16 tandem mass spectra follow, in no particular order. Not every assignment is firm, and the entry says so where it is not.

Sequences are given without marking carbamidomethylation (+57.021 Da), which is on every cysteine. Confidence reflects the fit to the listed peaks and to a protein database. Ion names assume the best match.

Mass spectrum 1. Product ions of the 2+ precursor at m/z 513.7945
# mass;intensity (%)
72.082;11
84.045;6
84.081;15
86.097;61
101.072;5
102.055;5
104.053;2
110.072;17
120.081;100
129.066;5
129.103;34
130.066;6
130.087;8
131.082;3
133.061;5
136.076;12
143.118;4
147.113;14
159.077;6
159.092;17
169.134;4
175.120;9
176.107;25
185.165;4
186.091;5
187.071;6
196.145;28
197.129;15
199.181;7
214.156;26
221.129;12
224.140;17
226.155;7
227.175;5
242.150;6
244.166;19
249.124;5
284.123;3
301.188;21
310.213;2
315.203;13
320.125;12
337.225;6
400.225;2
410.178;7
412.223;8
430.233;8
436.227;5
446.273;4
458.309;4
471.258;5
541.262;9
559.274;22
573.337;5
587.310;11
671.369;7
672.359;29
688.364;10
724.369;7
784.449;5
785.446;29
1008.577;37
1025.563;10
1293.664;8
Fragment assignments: 147.113 is y1, 244.166 is y2, 301.188 is y3, 430.233 is y4, 559.274 is y5, 672.359 is y6, 785.446 is y7, 242.150 is b2, 129.103 is y1-H2O, 130.087 is y1-NH3, 226.155 is y2-H2O, 412.223 is y4-H2O, 541.262 is y5-H2O, 224.140 is b2-H2O, 337.225 is b3-H2O, 101.072 is a1, 214.156 is a2, 284.123 is int Q[Deamidated]GP, 84.045 is imm. E-H2O, 84.081 is imm. K-NH3, 86.097 is imm. L/I, 102.055 is imm. E
Assignment: QIILEQ[Deamidated]GPK 99%
Precursor mass error: -1.2 ppm | Explained intensity: 43% | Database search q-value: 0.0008 | Protein: Pyruvate carboxylase (SMACR_05967, A0A8S8ZUM7)

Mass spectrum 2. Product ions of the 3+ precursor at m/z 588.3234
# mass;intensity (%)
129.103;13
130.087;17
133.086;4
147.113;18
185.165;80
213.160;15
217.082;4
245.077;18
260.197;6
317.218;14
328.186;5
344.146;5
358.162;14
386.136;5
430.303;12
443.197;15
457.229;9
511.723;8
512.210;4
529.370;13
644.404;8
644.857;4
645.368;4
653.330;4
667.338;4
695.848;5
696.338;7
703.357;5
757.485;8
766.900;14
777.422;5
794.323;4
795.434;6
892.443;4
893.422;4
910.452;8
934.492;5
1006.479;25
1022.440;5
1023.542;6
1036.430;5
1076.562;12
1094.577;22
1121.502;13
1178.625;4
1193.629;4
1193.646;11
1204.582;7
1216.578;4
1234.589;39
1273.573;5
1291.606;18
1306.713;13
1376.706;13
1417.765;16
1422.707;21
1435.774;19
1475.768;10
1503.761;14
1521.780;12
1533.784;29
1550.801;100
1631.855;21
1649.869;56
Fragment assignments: 147.113 is y1, 260.197 is y2, 317.218 is y3, 430.303 is y4, 529.370 is y5, 644.404 is y6, 757.485 is y7, 910.452 is y8, 1023.542 is y9, 1094.577 is y10, 1193.646 is y11, 1306.713 is y12, 1435.774 is y13, 1550.801 is y14, 1649.869 is y15, 213.160 is b2, 328.186 is b3, 457.229 is b4, 1006.479 is b9, 1234.589 is b11, 1503.761 is b14, 129.103 is y1-H2O, 130.087 is y1-NH3, 892.443 is y8-H2O, 893.422 is y8-NH3, 1076.562 is y10-H2O, 644.857 is y12-H2O++, 645.368 is y12-NH3++, 1417.765 is y13-H2O, 1533.784 is y14-NH3, 766.900 is y14-H2O++, 1631.855 is y15-H2O, 1216.578 is b11-H2O, 185.165 is a2, 1475.768 is a14, 217.082 is int DE-CO, 245.077 is int DE, 344.146 is int VDE, 358.162 is int DEL
Assignment: LVDELVALDIDVLGIK + a potassium ion in place of a proton (+37.956 Da) (site open) 90%
Protein: Pyruvate carboxylase (SMACR_05967, A0A8S8ZUM7)

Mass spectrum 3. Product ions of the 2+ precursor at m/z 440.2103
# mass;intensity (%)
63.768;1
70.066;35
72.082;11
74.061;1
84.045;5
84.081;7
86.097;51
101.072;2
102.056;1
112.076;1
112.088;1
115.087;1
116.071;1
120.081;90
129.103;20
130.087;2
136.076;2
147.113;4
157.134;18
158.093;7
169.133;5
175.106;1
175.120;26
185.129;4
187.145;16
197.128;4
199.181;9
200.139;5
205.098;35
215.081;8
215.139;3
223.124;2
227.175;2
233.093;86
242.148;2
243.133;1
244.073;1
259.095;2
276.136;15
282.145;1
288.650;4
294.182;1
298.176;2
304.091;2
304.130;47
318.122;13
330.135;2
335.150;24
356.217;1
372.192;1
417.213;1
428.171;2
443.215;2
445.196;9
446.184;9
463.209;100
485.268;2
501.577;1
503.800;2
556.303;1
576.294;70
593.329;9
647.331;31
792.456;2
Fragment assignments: 175.120 is y1, 335.150 is y2, 463.209 is y3, 576.294 is y4, 288.650 is y4++, 647.331 is y5, 233.093 is b2, 304.130 is b3, 417.213 is b4, 158.093 is y1-NH3, 318.122 is y2-NH3, 445.196 is y3-H2O, 446.184 is y3-NH3, 215.081 is b2-H2O, 205.098 is a2, 276.136 is a3, 157.134 is int AI-CO, 185.129 is int AI, 242.148 is int IQ, 84.045 is imm. Q-NH3, 86.097 is imm. L/I, 101.072 is imm. Q, 112.088 is imm. R-NH3, 120.081 is imm. F
Assignment: [Formyl]-GFAIQCR 90%
Precursor mass error: -0.9 ppm | Explained intensity: 79% | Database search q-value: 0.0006 | Protein: Pyruvate carboxylase (SMACR_05967, A0A8S8ZUM7)

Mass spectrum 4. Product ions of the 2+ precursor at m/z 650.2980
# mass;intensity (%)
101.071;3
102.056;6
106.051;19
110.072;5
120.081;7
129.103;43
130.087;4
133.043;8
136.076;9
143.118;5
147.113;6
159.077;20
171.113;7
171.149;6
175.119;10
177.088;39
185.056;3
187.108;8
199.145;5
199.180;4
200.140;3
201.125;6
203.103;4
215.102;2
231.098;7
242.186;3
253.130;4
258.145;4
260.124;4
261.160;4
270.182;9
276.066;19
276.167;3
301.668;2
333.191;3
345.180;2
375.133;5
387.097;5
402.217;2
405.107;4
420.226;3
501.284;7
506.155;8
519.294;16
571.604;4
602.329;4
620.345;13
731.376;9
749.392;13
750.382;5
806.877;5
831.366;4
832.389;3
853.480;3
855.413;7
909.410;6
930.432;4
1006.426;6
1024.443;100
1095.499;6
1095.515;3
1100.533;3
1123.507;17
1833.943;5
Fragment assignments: 106.051 is y1, 177.088 is y2, 276.167 is b2, 333.191 is b3, 420.226 is b4, 519.294 is b5, 620.345 is b6, 749.392 is b7, 909.410 is b8, 1024.443 is b9, 1123.507 is b10, 159.077 is y2-H2O, 258.145 is y3-H2O, 402.217 is b4-H2O, 501.284 is b5-H2O, 602.329 is b6-H2O, 301.668 is b6-H2O++, 731.376 is b7-H2O, 1006.426 is b9-H2O, 1095.515 is a10, 143.118 is int VA-CO, 171.113 is int VA, 187.108 is int SV, 201.125 is int VT, 203.103 is int TE-CO, 215.102 is int DV, 231.098 is int TE, 276.066 is int CD, 345.180 is int GSVT, 375.133 is int CDV, 387.097 is int ECD-H2O, 405.107 is int ECD, 506.155 is int TECD, 102.056 is imm. E, 120.081 is imm. F, 133.043 is imm. C(cam)
Assignment: KFGSVTECDVAS 99%
Precursor mass error: +0.1 ppm | Explained intensity: 69% | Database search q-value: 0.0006 | Protein: Pyruvate carboxylase (SMACR_05967, A0A8S8ZUM7)

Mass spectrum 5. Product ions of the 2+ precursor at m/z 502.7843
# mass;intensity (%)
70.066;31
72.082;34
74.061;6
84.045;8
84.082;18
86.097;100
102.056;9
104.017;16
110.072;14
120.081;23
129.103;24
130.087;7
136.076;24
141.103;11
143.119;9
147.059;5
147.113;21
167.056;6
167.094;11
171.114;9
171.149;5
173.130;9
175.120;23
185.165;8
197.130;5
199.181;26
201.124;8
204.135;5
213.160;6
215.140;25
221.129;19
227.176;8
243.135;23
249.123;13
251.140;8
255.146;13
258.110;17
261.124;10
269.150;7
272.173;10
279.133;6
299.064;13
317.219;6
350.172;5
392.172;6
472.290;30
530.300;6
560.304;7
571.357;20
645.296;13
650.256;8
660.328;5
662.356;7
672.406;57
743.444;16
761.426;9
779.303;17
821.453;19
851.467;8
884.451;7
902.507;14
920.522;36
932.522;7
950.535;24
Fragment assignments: 147.113 is y1, 204.135 is y2, 560.304 is y5, 243.135 is b2, 129.103 is y1-H2O, 130.087 is y1-NH3, 215.140 is a2, 72.082 is imm. V, 74.061 is imm. T, 84.045 is imm. E-H2O, 84.082 is imm. K-NH3, 86.097 is imm. L/I, 102.056 is imm. E
Assignment: LEVTLDQGK isolated at M+2 45%; alternatively none of these 55%

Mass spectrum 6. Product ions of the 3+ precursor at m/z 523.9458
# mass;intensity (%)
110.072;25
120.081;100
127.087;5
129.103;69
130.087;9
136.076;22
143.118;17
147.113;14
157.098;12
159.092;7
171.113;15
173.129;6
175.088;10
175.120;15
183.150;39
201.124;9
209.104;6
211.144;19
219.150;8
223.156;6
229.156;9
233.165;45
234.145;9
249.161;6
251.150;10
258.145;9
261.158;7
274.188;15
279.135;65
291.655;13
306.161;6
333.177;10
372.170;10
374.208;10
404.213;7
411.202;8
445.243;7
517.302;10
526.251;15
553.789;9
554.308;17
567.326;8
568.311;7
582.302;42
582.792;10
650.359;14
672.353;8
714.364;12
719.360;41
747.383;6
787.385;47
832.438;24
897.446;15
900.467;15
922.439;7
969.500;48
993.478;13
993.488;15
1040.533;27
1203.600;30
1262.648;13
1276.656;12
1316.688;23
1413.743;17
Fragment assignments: 147.113 is y1, 333.177 is y3, 404.213 is y4, 517.302 is y5, 719.360 is y7, 832.438 is y8, 969.500 is y9, 1040.533 is y10, 1203.600 is y11, 1316.688 is y12, 1413.743 is y13, 157.098 is b2, 130.087 is y1-NH3, 258.145 is y2-H2O, 1276.656 is b13-H2O, 129.103 is a2, 372.170 is int YAH, 374.208 is int PLY, 445.243 is int PLYA, 582.302 is int PLYAH, 110.072 is imm. H, 136.076 is imm. Y
Assignment: GVPLYAHISDLAGT[Formyl]K 90%
Precursor mass error: -2.7 ppm | Explained intensity: 41% | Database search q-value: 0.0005 | Protein: Enolase (SMACR_00379, A0A8S8ZQ61)

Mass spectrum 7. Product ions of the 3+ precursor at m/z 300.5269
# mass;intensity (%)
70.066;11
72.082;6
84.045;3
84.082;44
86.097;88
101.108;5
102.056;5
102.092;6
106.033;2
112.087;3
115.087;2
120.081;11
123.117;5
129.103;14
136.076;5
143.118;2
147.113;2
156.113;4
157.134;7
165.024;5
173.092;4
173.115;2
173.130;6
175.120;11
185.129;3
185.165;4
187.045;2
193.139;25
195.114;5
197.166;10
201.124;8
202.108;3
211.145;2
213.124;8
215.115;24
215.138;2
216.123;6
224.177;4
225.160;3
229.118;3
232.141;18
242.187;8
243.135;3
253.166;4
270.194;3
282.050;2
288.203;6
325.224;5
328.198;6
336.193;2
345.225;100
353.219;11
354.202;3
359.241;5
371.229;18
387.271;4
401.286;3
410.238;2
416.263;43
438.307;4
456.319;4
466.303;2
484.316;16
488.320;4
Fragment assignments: 175.120 is y1, 232.141 is y2, 345.225 is y3, 173.115 is y3++, 416.263 is y4, 215.115 is y2-NH3, 328.198 is y3-NH3, 185.165 is a2, 157.134 is int AL-CO, 185.129 is int AL, 270.194 is int IR, 72.082 is imm. V, 86.097 is imm. L/I, 112.087 is imm. R-NH3
Assignment: VIRNALGR isolated at M+1 30%; alternatively EKLIGALR 30%; alternatively RLRQIGR isolated at M+1 5%; alternatively none of these 35%
The fragments do not clearly separate these candidates.

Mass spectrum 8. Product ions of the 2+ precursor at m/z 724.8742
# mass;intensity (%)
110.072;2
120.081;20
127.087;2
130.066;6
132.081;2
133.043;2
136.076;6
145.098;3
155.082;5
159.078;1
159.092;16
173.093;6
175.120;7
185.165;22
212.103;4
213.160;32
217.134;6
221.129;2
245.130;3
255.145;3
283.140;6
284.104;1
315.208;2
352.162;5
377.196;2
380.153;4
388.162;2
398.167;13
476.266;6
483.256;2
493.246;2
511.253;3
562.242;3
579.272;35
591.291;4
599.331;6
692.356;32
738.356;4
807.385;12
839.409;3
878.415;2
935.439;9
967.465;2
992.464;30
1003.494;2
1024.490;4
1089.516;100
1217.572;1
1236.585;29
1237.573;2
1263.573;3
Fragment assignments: 175.120 is y1, 579.272 is y4, 692.356 is y5, 807.385 is y6, 878.415 is y7, 935.439 is y8, 992.464 is y9, 1089.516 is y10, 1236.585 is y11, 213.160 is b2, 562.242 is y4-NH3, 185.165 is a2, 127.087 is int PG-CO, 155.082 is int PG, 212.103 is int PGG, 217.134 is int FP-CO, 245.130 is int FP, 283.140 is int PGGA, 398.167 is int PGGAD, 511.253 is int PGGADL, 120.081 is imm. F, 133.043 is imm. C(cam)
Assignment: LVFPGGADLPFCR 99%
Precursor mass error: +3.9 ppm | Explained intensity: 79% | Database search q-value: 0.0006 | Protein: BPL/LPL catalytic domain-containing protein (SMACR_00725, A0A8S9A2F1)

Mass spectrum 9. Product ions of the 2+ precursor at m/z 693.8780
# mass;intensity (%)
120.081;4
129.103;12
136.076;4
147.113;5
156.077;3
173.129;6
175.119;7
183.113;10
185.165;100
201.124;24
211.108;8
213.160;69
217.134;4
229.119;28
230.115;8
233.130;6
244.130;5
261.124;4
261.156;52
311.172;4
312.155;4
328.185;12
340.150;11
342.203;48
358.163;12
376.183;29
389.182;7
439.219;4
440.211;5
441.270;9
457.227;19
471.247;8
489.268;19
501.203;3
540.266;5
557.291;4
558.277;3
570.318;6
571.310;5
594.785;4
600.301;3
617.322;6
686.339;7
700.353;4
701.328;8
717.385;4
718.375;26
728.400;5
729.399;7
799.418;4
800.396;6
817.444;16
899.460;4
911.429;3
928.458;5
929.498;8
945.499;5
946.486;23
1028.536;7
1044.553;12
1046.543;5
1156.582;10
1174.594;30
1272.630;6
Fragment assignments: 147.113 is y1, 261.156 is y2, 376.183 is y3, 489.268 is y4, 617.322 is y5, 718.375 is y6, 817.444 is y7, 946.486 is y8, 1174.594 is y10, 213.160 is b2, 342.203 is b3, 441.270 is b4, 570.318 is b5, 129.103 is y1-H2O, 244.130 is y2-NH3, 600.301 is y5-NH3, 1028.536 is y9-NH3, 1156.582 is y10-H2O, 185.165 is a2, 173.129 is int VT-CO, 183.113 is int VT-H2O, 201.124 is int VT, 211.108 is int VE-H2O, 229.119 is int VE, 230.115 is int TQ, 328.185 is int VEV, 340.150 is int EVE-H2O, 358.163 is int EVE, 457.227 is int VEVE
Assignment: IVEVEVTQLN[Deamidated]NK 98%
Precursor mass error: +0.9 ppm | Explained intensity: 77% | Protein: Uncharacterized protein (SMACR_01282, A0A8S8ZXI4)

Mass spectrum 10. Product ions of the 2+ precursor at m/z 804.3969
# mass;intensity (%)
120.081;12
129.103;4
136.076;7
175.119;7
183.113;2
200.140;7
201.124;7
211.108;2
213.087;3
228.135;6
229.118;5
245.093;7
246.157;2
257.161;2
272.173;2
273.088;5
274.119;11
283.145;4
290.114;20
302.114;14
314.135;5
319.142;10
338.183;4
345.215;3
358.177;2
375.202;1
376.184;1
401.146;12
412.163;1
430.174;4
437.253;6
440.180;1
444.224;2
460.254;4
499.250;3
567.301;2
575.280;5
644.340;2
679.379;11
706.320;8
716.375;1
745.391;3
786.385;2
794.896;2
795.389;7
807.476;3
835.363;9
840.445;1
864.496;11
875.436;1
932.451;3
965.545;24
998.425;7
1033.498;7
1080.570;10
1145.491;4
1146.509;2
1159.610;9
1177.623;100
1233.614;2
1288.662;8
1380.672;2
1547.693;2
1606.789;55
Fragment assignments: 175.119 is y1, 272.173 is y2, 716.375 is y7, 932.451 is y9, 1033.498 is y10, 1233.614 is y12, 1380.672 is y13, 228.135 is b2, 375.202 is b3, 211.108 is b2-NH3, 358.177 is b3-NH3, 444.224 is b4-H2O, 745.391 is b7-H2O, 200.140 is a2, 795.389 is p-H2O++, 120.081 is imm. F
Assignment: NIFSITSQ[Deamidated]STGAQPR 65%; alternatively NIFSITSQSTGAQ[Deamidated]PR 5%; alternatively none of these 30%
These differ only in where the modification sits.

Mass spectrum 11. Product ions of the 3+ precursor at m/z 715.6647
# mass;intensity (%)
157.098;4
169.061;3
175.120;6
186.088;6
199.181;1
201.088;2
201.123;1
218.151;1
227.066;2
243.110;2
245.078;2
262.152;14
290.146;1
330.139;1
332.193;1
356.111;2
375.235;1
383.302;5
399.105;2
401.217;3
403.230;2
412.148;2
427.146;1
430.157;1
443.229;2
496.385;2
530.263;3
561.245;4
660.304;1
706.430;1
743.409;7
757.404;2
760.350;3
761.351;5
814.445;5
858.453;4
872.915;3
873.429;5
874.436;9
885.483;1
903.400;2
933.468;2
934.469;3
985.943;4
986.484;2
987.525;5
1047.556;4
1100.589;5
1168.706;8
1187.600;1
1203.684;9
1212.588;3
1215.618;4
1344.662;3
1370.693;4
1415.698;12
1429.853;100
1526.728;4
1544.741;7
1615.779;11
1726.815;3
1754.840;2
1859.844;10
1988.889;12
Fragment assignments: 175.120 is y1, 290.146 is y2, 403.230 is y3, 757.404 is y4, 858.453 is y5, 1100.589 is y7, 1215.618 is y8, 1344.662 is y9, 1415.698 is y10, 1544.741 is y11, 1615.779 is y12, 872.915 is y13++, 1859.844 is y14, 1988.889 is y15, 157.098 is b2, 985.943 is b16++, 1526.728 is y11-H2O, 1726.815 is y13-H2O, 430.157 is int AEDN
Assignment: GVEDEAEAEDNKTK[Biotin]LDR 90%
Precursor mass error: +1.4 ppm | Explained intensity: 29% | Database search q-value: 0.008 | Protein: PRO11 (pro11, A0A8S8ZGG8)

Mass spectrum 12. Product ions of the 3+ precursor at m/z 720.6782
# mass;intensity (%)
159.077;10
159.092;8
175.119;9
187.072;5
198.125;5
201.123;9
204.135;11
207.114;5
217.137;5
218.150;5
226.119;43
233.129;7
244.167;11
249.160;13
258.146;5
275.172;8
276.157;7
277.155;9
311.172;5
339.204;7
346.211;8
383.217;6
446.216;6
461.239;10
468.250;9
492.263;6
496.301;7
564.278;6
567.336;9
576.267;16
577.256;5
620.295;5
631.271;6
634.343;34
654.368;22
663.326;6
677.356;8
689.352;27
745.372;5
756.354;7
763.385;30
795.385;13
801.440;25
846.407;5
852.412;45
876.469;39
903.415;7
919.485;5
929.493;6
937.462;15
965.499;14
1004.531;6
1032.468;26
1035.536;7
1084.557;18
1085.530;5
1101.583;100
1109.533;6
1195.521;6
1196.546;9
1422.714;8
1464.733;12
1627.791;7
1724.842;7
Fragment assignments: none made
Assignment: no confident match

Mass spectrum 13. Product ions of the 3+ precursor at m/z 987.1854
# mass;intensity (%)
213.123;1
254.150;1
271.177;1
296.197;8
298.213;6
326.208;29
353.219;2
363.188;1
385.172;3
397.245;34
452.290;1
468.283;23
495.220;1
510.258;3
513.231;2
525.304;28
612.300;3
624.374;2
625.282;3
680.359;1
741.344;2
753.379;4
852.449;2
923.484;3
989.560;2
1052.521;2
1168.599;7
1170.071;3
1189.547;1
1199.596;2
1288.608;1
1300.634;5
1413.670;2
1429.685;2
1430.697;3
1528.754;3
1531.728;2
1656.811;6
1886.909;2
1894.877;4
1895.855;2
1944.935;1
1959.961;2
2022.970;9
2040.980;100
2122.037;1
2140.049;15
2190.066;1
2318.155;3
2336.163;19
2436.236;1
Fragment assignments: 363.188 is y3, 510.258 is y4, 625.282 is y5, 753.379 is y6, 852.449 is y7, 923.484 is y8, 1052.521 is y9, 1199.596 is y10, 1300.634 is y11, 1429.685 is y12, 1528.754 is y13, 1656.811 is y15, 1886.909 is y17, 2040.980 is y19, 2140.049 is y20, 2336.163 is y22, 1168.599 is y22++, 213.123 is b2, 326.208 is b3, 397.245 is b4, 468.283 is b5, 525.304 is b6, 624.374 is b7, 2022.970 is y19-H2O, 2122.037 is y20-H2O, 2318.155 is y22-H2O, 298.213 is a3, 254.150 is int GVP, 296.197 is int VPV, 353.219 is int GVPV, 385.172 is int PGTE, 513.231 is int PGTEGA, 1430.697 is y12 iso1
Assignment: [Formyl]-LAIAAGVPVVPGTEGAVETFEAVKDFTDK 90%
Precursor mass error: +4.0 ppm | Explained intensity: 91% | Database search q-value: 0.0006 | Protein: Pyruvate carboxylase (SMACR_05967, A0A8S8ZUM7)

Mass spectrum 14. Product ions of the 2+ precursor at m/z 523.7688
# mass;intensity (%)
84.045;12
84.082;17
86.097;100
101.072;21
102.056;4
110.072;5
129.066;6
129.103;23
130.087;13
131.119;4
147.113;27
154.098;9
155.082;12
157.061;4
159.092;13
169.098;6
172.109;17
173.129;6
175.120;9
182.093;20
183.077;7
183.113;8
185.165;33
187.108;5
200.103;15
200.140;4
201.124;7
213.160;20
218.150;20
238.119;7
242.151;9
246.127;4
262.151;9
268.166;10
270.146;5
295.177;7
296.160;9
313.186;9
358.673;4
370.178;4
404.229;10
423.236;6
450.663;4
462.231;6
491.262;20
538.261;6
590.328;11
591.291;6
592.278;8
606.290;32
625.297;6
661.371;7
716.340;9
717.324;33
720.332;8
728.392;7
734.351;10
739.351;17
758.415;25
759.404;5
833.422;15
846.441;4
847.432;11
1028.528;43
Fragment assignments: 147.113 is y1, 218.150 is y2, 404.229 is y3, 491.262 is y4, 606.290 is y5, 734.351 is y6, 847.432 is y7, 200.103 is b2, 313.186 is b3, 129.103 is y1-H2O, 130.087 is y1-NH3, 200.140 is y2-H2O, 201.124 is y2-NH3, 716.340 is y6-H2O, 717.324 is y6-NH3, 358.673 is y6-H2O++, 182.093 is b2-H2O, 183.077 is b2-NH3, 295.177 is b3-H2O, 296.160 is b3-NH3, 423.236 is b4-H2O, 538.261 is b5-H2O, 625.297 is b6-H2O, 101.072 is a1, 172.109 is a2, 242.151 is int IQ, 84.045 is imm. Q-NH3, 84.082 is imm. K-NH3, 86.097 is imm. L/I, 159.092 is imm. W
Assignment: QAIQN[Deamidated]SWAK 99%
Precursor mass error: +3.6 ppm | Explained intensity: 60% | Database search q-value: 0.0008 | Protein: Biotin carboxylase (SMACR_09567, A0A8S8ZG96)

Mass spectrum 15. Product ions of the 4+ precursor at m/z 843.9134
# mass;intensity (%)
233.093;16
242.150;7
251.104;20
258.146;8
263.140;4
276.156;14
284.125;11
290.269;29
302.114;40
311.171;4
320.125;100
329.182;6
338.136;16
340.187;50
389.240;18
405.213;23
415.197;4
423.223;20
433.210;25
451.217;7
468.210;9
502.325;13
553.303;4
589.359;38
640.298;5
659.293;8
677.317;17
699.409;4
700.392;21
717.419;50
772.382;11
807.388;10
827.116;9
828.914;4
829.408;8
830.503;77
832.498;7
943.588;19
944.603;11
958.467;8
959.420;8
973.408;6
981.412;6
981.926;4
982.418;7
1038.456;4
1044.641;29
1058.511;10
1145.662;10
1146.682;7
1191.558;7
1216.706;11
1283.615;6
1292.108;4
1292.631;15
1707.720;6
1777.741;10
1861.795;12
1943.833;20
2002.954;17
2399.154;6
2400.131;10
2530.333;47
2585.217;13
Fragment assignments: 276.156 is y2, 389.240 is y3, 502.325 is y4, 589.359 is y5, 717.419 is y6, 830.503 is y7, 943.588 is y8, 1044.641 is y9, 1145.662 is y10, 1216.706 is y11, 828.914 is y15++, 958.467 is y17++, 2002.954 is y18, 1058.511 is y19++, 2399.154 is y22, 1292.108 is y24++, 251.104 is b2, 338.136 is b3, 451.217 is b4, 677.317 is b6, 258.146 is y2-H2O, 699.409 is y6-H2O, 700.392 is y6-NH3, 1191.558 is y22-NH3++, 1283.615 is y24-NH3++, 233.093 is b2-H2O, 320.125 is b3-H2O, 433.210 is b4-H2O, 659.293 is b6-H2O, 772.382 is b7-H2O, 423.223 is a4, 242.150 is int LQ, 284.125 is int PAD, 311.171 is int LSQ-H2O, 329.182 is int LSQ, 340.187 is int IPE, 468.210 is int PSPAD
Assignment: YSSIPEIPSPADLSQMDSSEATTLLQSLLEK with a sodium ion in place of a proton (+21.982 Da); the site is not settled 90%
Protein: BCAS2 protein (SMACR_03234, A0A8S8ZWN6)

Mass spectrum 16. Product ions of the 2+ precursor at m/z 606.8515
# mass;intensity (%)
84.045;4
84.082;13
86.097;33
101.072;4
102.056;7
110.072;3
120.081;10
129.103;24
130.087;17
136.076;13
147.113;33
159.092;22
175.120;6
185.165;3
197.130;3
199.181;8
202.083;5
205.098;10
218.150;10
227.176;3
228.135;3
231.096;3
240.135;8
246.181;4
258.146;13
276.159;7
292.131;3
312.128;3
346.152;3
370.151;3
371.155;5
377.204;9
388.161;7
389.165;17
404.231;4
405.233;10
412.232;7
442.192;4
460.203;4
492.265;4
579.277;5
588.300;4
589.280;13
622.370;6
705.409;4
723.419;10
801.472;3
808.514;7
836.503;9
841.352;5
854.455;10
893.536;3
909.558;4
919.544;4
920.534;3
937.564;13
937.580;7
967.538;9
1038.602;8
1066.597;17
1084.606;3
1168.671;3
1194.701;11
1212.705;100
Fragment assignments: 147.113 is y1, 276.159 is y2, 377.204 is y3, 801.472 is y7, 412.232 is b3, 622.370 is b5, 723.419 is b6, 836.503 is b7, 937.564 is b8, 1066.597 is b9, 129.103 is y1-H2O, 130.087 is y1-NH3, 258.146 is y2-H2O, 492.265 is b4-NH3, 705.409 is b6-H2O, 919.544 is b8-H2O, 920.534 is b8-NH3, 228.135 is a2, 808.514 is a7, 909.558 is a8, 1038.602 is a9, 1212.705 is p, 84.045 is imm. E-H2O, 84.082 is imm. K-NH3, 86.097 is imm. L/I, 102.056 is imm. E
Assignment: [Formyl]-LNRPLTLTEK 70%; alternatively none of these 30%

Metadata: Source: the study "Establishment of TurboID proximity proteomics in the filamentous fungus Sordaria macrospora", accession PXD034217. Sample origin: Sordaria macrospora. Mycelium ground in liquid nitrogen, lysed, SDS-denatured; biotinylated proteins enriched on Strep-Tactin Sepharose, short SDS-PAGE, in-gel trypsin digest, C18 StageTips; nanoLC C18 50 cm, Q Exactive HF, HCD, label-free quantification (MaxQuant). Enzyme: trypsin. The data come from Q Exactive HF. Fragment m/z values are singly charged equivalents where a charge could be assigned, and as recorded otherwise.